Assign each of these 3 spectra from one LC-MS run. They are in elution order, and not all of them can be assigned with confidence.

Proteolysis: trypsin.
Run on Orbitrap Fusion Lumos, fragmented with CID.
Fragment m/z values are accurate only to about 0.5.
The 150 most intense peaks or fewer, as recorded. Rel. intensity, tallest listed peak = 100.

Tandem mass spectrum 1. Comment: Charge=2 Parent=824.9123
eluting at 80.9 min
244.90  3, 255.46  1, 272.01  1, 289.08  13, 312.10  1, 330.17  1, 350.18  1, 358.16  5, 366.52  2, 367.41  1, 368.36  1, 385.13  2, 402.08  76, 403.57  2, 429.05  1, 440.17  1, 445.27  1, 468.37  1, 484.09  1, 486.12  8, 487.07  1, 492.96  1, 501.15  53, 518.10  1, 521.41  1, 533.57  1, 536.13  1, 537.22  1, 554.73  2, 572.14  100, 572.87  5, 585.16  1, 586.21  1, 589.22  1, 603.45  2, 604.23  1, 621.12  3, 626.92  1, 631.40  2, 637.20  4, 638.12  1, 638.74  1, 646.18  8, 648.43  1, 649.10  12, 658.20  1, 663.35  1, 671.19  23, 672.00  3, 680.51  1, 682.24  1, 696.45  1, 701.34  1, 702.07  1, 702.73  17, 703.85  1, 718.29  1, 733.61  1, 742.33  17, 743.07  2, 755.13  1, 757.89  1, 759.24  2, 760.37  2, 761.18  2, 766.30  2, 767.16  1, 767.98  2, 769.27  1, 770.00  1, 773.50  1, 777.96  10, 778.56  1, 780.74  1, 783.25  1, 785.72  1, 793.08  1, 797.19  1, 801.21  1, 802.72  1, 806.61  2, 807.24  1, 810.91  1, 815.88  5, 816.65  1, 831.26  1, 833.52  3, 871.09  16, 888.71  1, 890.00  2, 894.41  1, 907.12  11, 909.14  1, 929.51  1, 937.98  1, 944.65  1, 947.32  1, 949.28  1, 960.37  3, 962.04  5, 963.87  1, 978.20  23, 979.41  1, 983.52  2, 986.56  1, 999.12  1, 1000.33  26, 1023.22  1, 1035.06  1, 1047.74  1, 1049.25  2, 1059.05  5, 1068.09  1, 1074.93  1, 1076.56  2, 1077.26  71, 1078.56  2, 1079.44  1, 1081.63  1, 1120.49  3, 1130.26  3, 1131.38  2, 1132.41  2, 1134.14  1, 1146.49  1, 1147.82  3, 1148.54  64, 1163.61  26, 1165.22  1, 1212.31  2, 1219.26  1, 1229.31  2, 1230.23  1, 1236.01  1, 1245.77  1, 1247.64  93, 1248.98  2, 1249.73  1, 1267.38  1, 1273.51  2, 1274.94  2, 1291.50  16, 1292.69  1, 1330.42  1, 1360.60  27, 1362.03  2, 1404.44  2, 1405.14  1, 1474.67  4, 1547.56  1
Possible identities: unknown

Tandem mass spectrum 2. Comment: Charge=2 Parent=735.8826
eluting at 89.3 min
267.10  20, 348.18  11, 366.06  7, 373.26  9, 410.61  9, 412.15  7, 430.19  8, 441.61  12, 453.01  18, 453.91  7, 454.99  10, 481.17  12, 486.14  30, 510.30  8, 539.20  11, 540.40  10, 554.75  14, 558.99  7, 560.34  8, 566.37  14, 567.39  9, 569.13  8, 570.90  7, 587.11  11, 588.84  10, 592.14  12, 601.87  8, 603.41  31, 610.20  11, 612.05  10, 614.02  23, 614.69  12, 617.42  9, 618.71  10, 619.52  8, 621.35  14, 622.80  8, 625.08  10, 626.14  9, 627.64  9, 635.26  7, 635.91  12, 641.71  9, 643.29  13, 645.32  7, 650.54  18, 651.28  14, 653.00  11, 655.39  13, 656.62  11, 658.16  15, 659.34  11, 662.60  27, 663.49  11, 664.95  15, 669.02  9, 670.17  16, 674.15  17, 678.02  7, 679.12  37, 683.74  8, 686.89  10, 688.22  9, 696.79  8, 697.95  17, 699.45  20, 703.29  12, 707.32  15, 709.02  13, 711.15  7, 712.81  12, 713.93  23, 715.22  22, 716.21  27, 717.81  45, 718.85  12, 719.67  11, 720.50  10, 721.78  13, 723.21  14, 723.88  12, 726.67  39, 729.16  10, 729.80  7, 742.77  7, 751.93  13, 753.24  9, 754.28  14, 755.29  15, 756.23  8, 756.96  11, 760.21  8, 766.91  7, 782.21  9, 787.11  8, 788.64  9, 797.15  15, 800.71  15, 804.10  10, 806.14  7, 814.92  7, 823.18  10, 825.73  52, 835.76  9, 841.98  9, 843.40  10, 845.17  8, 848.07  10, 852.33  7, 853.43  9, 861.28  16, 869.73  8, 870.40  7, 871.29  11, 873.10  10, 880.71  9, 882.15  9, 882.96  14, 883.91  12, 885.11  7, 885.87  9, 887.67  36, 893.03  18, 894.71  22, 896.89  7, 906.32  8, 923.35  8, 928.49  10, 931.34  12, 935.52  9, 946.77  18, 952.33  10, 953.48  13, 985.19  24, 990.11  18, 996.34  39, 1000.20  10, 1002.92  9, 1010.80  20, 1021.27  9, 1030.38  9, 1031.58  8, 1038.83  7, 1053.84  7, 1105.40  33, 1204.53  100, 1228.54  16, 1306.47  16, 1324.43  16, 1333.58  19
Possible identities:
  HEVDEFLDIVVR	95%
Chemical formula: C66H103N17O21
Annotation:
ion	m/z
y4	486.14
y7	861.28
y9	1105.40
y10	1204.53
y11	1333.58
b3	366.06
b4	481.17
b5	610.20
b7	870.40
b8	985.19
y7-H2O	843.40
b5-H2O	592.14
b7-H2O	852.33
a4	453.01
parent-H2O^2	726.67

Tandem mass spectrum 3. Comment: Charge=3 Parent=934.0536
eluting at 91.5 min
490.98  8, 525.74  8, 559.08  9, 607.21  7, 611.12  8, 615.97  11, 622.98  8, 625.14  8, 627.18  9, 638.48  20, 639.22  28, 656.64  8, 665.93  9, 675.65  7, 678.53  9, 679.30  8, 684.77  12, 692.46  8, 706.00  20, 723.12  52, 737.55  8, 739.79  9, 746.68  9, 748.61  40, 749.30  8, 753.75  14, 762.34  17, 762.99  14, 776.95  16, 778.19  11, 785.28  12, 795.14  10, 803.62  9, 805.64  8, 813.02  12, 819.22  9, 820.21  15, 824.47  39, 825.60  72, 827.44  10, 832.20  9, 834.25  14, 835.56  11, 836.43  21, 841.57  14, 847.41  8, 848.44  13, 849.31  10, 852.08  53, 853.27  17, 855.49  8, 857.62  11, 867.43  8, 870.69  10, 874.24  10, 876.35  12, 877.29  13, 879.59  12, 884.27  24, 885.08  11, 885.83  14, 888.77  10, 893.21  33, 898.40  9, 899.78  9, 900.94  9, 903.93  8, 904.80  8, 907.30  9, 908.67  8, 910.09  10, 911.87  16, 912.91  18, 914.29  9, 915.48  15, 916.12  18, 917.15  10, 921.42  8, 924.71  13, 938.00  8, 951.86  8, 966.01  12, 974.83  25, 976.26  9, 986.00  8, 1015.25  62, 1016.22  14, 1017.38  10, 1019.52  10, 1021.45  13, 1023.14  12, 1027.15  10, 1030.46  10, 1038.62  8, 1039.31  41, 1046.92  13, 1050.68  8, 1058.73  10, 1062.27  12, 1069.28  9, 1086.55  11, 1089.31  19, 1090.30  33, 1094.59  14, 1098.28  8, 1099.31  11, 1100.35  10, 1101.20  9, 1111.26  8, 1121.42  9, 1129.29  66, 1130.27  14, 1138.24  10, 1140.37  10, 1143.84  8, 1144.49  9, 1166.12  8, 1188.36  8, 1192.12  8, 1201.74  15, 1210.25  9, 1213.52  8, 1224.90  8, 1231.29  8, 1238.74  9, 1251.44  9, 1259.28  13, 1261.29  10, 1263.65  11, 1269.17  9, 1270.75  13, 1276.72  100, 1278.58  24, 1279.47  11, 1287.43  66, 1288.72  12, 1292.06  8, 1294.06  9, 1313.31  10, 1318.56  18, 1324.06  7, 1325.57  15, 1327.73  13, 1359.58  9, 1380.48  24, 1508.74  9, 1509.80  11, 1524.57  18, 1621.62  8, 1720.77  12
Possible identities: none found